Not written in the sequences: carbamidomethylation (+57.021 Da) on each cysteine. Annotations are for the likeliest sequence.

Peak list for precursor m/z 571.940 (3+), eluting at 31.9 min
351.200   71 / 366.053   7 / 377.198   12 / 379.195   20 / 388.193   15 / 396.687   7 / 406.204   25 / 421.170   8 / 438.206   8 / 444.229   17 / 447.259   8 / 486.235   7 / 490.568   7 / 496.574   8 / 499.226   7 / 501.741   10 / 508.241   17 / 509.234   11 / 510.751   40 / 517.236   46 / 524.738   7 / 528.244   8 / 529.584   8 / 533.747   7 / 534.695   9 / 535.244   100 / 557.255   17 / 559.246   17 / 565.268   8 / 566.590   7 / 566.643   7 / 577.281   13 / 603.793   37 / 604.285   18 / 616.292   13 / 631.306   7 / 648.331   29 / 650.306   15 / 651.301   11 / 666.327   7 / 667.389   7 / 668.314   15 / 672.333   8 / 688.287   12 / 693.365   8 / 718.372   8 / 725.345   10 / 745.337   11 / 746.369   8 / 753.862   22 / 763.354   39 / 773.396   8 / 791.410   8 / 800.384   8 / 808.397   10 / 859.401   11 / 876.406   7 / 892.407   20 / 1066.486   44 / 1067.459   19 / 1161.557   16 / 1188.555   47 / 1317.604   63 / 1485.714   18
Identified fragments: 406.20 = y4, 535.24 = y5 +E, 648.33 = y6 +L, 763.35 = y7 +D, 892.41 = y8 +E, 510.75 = y9²⁺ +K, 603.79 = y10²⁺ +W, 668.31 = y11²⁺ +E, 379.20 = b4, 508.24 = b5 +E, 1066.49 = b9, 533.75 = b9²⁺, 388.19 = y4-H2O, 517.24 = y5-H2O, 631.31 = y6-NH3, 745.34 = y7-H2O, 501.74 = y9-H2O²⁺, 1188.56 = y10-H2O, 1317.60 = y11-H2O, 524.74 = b9-H2O²⁺, 1161.56 = b10-H2O, 486.24 = internal GLEW
Putative IDs:
  (-18.01)-EPGLEWKEDLESGSR: 70%
Observed mass: 1712.798 Da

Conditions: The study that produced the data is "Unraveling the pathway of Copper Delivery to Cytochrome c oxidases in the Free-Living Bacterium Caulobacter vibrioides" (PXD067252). Taxonomy: Caulobacter vibrioides NA1000. Proteolytic enzyme: trypsin. Instrument used: timsTOF Pro.